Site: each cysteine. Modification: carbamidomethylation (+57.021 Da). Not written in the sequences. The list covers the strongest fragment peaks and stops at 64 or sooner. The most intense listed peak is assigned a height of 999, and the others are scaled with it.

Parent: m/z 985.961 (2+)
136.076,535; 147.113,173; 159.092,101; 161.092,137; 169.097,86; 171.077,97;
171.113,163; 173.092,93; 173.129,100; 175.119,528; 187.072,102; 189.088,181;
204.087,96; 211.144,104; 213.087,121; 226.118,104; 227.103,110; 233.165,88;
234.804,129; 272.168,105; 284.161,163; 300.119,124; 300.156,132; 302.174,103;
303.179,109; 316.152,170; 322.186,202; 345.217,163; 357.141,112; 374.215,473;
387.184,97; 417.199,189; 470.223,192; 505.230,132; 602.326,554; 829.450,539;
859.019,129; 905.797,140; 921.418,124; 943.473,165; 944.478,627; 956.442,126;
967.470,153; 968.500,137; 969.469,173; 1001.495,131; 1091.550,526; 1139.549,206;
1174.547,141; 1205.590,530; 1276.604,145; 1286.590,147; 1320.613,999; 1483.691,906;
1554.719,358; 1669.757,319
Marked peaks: 175.119: y1 +R, 303.179: y2 +Q, 374.215: y3 +A, 602.326: y5 +S(fo)L, 829.450: y7 +NI, 944.478: y8 +D, 1091.550: y9 +F, 1205.590: y10 +N, 1320.613: y11 +D, 1483.691: y12 +Y, 1554.719: y13 +A, 1669.757: y14 +D, 189.088: b2 +TS, 302.174: b3 +I, 417.199: b4 +D, 171.077: b2-18, 284.161: b3-18, 470.223: b5-18, 161.092: a2, 187.072: int DA, 300.156: int IDA, 316.152: int SID, 136.076: imm Y
Interpretation: TSIDAYDNFDNIS(fo)LAQR
Assignment confidence: high, 90%
Formula: C84H127N23O32 | Calculated mass: 1969.9017 Da | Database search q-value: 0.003 | Neutral mass: 1969.907 Da | Residues whose order the peaks leave open: T1-S2, N11-I12, S13-L14

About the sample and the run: Species listed for the study: Homo sapiens and Mus musculus. Sample conditions: strain: hiPSC-derived induced neurons; material: induced neurons; time: 3 weeks; extract: postsynaptic density fraction. Proteins were proteolysed with trypsin. Setup: Q Exactive, HCD.